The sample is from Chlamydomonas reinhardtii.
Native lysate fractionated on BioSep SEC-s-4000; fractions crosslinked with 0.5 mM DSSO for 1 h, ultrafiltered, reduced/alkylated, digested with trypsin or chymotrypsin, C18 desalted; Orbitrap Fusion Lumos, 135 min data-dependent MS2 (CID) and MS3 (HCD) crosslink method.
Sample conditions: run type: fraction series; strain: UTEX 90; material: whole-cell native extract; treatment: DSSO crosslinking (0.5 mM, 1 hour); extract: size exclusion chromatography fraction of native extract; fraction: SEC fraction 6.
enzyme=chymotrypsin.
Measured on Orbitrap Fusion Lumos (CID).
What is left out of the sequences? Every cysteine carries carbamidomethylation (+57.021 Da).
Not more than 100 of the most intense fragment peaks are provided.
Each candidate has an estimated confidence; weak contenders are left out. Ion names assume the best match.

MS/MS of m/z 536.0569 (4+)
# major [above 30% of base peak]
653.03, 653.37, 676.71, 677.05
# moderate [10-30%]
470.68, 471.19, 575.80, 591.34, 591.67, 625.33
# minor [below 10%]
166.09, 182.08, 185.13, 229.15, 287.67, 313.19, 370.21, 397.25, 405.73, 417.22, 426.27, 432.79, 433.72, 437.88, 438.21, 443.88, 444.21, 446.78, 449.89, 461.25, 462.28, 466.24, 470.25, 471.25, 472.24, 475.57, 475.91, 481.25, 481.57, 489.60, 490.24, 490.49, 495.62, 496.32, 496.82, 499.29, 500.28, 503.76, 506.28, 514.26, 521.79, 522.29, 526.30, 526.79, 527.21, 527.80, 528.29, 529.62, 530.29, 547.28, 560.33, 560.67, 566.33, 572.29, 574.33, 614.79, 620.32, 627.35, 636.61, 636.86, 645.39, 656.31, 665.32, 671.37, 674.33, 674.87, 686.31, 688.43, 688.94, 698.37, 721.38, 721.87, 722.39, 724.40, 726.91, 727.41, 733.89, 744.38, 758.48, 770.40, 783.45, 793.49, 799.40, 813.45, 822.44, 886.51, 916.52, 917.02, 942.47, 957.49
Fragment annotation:
182.08 y1
547.28 y9^2
575.80 y10^2
625.33 y11^2
417.22 y11^3
674.87 y12^2
724.40 y13^2
886.51 y16^2
591.34 y16^3
653.03 y18^3
676.71 y19^3
185.13 b2
370.21 b4
566.33 b6
793.49 b8
397.25 b8^2
446.78 b9^2
496.32 b10^2
916.52 b18^2
591.67 y16^3 M+1
653.37 y18^3 M+1
677.05 y19^3 M+1
917.02 b18^2 M+1
Candidates:
  IAGQPVKVVVGIRNEAAEKY (high)
Mods: none | Formula: C96H161N27O28 | Precursor error: -0.9 ppm | Share of listed intensity explained: 59% | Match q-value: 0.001 | Protein's organism: Chlamydomonas reinhardtii | Precursor neutral mass: 2140.198 Da | Order taken from the database: G3-Q4, P5-V6, I12-E18